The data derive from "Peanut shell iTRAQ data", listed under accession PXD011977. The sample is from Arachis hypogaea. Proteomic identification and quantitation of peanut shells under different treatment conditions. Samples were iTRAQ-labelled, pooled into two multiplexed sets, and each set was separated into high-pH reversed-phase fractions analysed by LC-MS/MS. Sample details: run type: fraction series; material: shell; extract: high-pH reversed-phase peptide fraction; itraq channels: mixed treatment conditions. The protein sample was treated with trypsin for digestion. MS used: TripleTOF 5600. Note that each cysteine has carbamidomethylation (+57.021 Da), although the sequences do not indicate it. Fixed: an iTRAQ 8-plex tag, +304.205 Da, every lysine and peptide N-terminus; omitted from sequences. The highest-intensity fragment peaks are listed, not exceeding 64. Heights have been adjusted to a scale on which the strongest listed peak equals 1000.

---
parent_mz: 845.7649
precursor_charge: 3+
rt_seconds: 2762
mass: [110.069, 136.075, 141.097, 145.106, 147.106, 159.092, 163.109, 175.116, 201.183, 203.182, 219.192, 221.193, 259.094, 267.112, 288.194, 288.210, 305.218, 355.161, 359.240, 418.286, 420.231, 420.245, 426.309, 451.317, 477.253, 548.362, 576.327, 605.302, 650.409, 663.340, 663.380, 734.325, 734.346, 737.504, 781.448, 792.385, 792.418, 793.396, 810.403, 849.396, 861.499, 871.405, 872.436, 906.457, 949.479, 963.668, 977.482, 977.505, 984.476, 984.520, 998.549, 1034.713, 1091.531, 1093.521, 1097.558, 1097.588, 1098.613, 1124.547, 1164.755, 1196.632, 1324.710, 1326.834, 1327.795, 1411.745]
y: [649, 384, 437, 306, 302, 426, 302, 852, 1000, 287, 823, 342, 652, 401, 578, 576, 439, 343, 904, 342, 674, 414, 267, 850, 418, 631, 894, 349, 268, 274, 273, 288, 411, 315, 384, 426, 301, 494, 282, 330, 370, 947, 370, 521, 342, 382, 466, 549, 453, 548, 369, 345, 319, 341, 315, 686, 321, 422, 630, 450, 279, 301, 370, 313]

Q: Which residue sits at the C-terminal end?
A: The residue is arginine (R).

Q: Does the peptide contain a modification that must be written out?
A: Modifications to report: none.

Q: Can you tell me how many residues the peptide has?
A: It contains 20 residues.

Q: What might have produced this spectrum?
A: DGVSEGQFSQVLLHEMDAIR (prob. 99%)

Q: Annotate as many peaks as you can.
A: 110.069 = imm(H), 175.116 = y(1), 359.240 = y(3), 420.245 = b(1), 477.253 = b(2), 576.327 = b(3), 605.302 = y(5), 734.346 = y(6), 792.418 = b(5), 871.405 = y(7), 872.436 = y(15)++, 949.479 = a(7), 977.482 = b(7), 984.476 = y(8), 1097.588 = y(9), 1124.547 = b(8), 1196.632 = y(10), 1324.710 = y(11), 1411.745 = y(12)

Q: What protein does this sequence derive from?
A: Protein argonaute (Ahy_B03g068595, A0A445AA76), residues 782 to 801; number of other genes with the same peptide: 1.